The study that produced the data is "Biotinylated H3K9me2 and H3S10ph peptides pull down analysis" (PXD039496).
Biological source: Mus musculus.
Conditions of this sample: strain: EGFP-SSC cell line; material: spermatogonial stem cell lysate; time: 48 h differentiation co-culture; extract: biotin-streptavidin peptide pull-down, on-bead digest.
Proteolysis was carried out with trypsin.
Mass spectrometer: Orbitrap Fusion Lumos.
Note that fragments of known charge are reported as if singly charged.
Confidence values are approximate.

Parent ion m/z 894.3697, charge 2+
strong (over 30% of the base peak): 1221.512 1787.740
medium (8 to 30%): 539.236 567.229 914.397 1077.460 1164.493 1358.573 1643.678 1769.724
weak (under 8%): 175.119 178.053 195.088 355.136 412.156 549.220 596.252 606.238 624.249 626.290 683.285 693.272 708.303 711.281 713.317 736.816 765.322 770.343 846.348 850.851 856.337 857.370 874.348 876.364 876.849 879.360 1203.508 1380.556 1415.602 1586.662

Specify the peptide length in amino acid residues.
Residue count: 21.

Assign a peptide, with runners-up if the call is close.
SGGGGGGHGSYGSGSSSGGYR
Conf.: 0.99

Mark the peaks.
ion	m/z
y_1	175.12
internal GH	195.09
b_6-H2O	355.14
b_7-H2O	412.16
y_11(2+)	539.24
b_8-H2O	549.22
b_8	567.23
a_9	596.25
b_9-H2O	606.24
b_9	624.25
y_6	626.29
a_10	683.29
b_10-H2O	693.27
y_15(2+)	708.30
b_10	711.28
y_7	713.32
y_16(2+)	736.82
y_17(2+)	765.32
y_8	770.34
a_11	846.35
y_20(2+)	850.85
b_11-H2O	856.34
y_9	857.37
b_11	874.35
y_10	914.40
y_11	1077.46
y_12	1164.49
y_13-H2O	1203.51
y_13	1221.51
y_14	1358.57
y_15	1415.60
y_18	1586.66
y_19	1643.68
precursor	1787.74

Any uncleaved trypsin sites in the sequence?
Zero.

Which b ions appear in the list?
b8, b9, b10 and b11.